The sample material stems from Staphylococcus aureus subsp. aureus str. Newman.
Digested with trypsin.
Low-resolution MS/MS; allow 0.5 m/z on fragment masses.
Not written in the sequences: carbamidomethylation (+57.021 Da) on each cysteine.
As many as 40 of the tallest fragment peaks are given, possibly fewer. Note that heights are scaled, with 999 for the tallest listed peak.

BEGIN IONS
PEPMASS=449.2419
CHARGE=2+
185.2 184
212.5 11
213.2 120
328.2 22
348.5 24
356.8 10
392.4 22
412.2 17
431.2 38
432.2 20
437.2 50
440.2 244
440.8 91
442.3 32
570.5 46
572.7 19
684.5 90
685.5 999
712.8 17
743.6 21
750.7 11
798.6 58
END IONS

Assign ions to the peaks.
- 685.5: y6
- 440.2: prec-H2O 2+
- 185.2: a2
- 213.2: b2
- 798.6: y7
- 570.5: y5
- 442.3: y4
- 328.2: b3
- 743.6: b7

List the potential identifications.
1. VIDQSAEK[Label:13C(6)15N(2)] | 99%

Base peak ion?
You are looking at y6 at m/z 685.5, which corresponds to the last 6 residues (DQSAEK), charge 1+.